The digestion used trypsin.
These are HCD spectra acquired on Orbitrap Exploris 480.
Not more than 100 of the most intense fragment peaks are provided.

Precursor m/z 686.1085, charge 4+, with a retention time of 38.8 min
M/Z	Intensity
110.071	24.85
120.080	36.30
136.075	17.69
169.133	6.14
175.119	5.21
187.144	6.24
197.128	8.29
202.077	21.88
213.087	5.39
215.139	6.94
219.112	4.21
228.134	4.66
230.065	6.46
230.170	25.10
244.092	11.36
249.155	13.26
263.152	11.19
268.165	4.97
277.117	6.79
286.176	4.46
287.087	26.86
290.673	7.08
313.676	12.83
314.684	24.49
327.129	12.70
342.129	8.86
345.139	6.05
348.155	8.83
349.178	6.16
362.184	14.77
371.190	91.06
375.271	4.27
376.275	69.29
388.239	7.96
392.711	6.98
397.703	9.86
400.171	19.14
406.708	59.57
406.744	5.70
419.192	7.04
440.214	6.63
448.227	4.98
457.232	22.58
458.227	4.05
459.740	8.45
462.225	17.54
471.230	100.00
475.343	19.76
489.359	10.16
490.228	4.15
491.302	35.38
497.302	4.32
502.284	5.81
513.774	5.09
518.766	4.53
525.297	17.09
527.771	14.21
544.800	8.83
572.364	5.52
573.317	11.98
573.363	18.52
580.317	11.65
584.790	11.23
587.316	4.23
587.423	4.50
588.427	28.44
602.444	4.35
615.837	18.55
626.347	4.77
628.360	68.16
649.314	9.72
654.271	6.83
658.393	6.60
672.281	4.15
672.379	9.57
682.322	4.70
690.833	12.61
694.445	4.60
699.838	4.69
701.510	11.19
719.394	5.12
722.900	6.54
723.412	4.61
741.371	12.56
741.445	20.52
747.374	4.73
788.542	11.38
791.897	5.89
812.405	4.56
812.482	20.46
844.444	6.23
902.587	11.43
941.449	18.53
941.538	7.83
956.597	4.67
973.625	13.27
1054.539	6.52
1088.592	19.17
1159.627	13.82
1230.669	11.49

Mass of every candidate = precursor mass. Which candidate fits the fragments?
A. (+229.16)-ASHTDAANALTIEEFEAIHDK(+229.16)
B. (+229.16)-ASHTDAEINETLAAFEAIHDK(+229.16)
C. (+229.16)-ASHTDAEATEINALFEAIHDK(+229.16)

(+229.16)-ASHTDAEINETLAAFEAIHDK(+229.16), candidate B.

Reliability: secure
Peak labels: immonium H = 110.071 | immonium F = 120.080 | int TL-CO = 187.144 | int TL-H2O = 197.128 | int TL = 215.139 | int AF = 219.112 | int IN = 228.134 | cleaved tag = 230.170 | int NE = 244.092 | b3++ = 263.152 | int TLA-H2O = 268.165 | int FE = 277.117 | int TLA = 286.176 | b4++ = 313.676 | y3++ = 314.684 | int NET-H2O = 327.129 | int NET = 345.139 | int AFE = 348.155 | b5-H2O++ = 362.184 | b5++ = 371.190 | y1 = 376.275 | b2 = 388.239 | b6-H2O++ = 397.703 | b6++ = 406.708 | y5++ = 406.744 | int AAFE = 419.192 | int INET = 458.227 | b7-H2O++ = 462.225 | b7++ = 471.230 | y2 = 491.302 | a3 = 497.302 | b8-H2O++ = 518.766 | b3 = 525.297 | b8++ = 527.771 | y7++ = 544.800 | y8++ = 580.317 | b9++ = 584.790 | y9++ = 615.837 | b4 = 626.347 | y3 = 628.360 | b10++ = 649.314 | y10++ = 672.379 | b11-H2O++ = 690.833 | b11++ = 699.838 | y11++ = 722.900 | b5 = 741.371 | y4 = 741.445 | b12-H2O++ = 747.374 | b13++ = 791.897 | b6 = 812.405 | y5 = 812.482 | y13++ = 844.444 | b7 = 941.449 | b8 = 1054.539 | y7 = 1088.592 | y8 = 1159.627 | y9 = 1230.669